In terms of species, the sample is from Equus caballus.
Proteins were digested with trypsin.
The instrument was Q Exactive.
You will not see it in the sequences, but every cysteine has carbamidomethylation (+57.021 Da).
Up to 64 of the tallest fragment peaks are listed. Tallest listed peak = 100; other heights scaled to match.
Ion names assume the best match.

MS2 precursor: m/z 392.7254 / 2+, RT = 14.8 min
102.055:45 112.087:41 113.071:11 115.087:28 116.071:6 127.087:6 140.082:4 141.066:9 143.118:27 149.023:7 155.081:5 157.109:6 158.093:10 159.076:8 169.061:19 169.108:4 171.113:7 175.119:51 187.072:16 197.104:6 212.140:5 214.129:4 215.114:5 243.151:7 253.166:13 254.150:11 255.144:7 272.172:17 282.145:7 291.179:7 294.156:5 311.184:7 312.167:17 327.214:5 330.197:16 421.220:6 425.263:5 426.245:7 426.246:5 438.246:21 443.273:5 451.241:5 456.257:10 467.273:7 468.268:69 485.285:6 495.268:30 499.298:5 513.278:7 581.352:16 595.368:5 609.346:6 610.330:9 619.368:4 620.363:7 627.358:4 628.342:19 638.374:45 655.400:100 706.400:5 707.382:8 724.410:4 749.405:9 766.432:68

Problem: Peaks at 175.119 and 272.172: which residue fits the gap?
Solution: The residue matching the gap of 97.053 is proline (P), residue mass 97.053.

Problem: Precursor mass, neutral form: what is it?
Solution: It comes to 783.436 Da, via (m/z − 1.00728) × 2.

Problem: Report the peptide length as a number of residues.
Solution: A total of 7 residues.

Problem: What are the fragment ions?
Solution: 175.119 y1+ +R; 272.172 y2+ +P; 243.151 y4++ +RG; 655.400 y6+ +GL; 187.072 b2+ +EG; 456.257 b4+ +LR; 513.278 b5+ +G; 610.330 b6+ +P; 157.109 y1-H2O+; 158.093 y1-NH3+; 255.144 y2-NH3+; 311.184 y3-H2O+; 312.167 y3-NH3+; 468.268 y4-NH3+; 581.352 y5-NH3+; 291.179 y5-NH3++; 638.374 y6-NH3+; 169.061 b2-H2O+; 282.145 b3-H2O+; 438.246 b4-H2O+; 495.268 b5-H2O+; 102.055 a1+; 159.076 a2+; 485.285 a5+; 127.087 internal-GP-CO; 143.118 internal-GL-CO; 155.081 internal-GP; 171.113 internal-GL; 214.129 internal-RG; 327.214 internal-GLR; 112.087 Imm-R-NH3

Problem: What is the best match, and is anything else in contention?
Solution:
#1 EGLRGPR (98%)

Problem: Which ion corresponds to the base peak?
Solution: m/z: 655.400 | Ion: y6+ | Description: the last 6 residues (GLRGPR), charge 1+

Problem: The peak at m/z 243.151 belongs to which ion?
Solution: The ion observed at m/z 243.151 is y4++. It represents the last 4 residues (RGPR), charge 2+.

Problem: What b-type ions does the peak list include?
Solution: b2, b4, b5 and b6.

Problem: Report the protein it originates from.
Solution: Collagen type I alpha 2 chain (COL1A2, F6RTI8), residues 814 to 820.